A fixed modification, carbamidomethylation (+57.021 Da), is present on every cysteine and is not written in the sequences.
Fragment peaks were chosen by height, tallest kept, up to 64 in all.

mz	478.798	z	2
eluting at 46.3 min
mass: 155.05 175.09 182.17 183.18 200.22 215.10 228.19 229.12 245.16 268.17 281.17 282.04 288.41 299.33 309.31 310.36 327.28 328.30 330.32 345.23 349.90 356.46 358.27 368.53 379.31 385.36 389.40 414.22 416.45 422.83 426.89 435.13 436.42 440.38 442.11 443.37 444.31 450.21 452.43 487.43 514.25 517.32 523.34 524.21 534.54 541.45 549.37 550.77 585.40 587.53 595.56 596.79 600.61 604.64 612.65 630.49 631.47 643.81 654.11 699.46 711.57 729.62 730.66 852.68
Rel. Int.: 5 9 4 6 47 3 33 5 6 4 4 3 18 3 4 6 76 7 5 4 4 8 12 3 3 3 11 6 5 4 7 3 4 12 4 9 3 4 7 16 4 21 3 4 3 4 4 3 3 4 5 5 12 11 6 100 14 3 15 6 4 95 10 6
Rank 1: NLVLQTLR
Match confidence: 95%
Also possible: none
Formula: C42H77N13O12
Calculated mass: 955.5815 Da
Intensity explained: 64%
Species: Sus scrofa
Measured neutral mass: 955.581 Da
Stretches of unproven order: N1-L2
Peaks accounted for: 175.09 (y1), 288.41 (y2), 389.40 (y3), 517.32 (y4), 630.49 (y5), 729.62 (y6), 228.19 (b2), 327.28 (b3), 440.38 (b4), 711.57 (y6-H2O), 309.31 (b3-H2O), 310.36 (b3-NH3), 200.22 (a2), 299.33 (a3), 631.47 (y5 M+1), 730.66 (y6 M+1)

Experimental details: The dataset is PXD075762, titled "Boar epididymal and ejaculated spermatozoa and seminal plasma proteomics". The sample was sourced from Sus scrofa domesticus. Sample details: strain: Pietrain; material: epididymal spermatozoa; health: mature fertile; fraction: gel band 18; extract: SDS extraction, SDS-PAGE in-gel tryptic digest. The proteins were cleaved with trypsin. The fragmentation method was CID, and the measurements were made on LTQ Orbitrap Velos. Expect fragment mass errors of up to 0.5 m/z.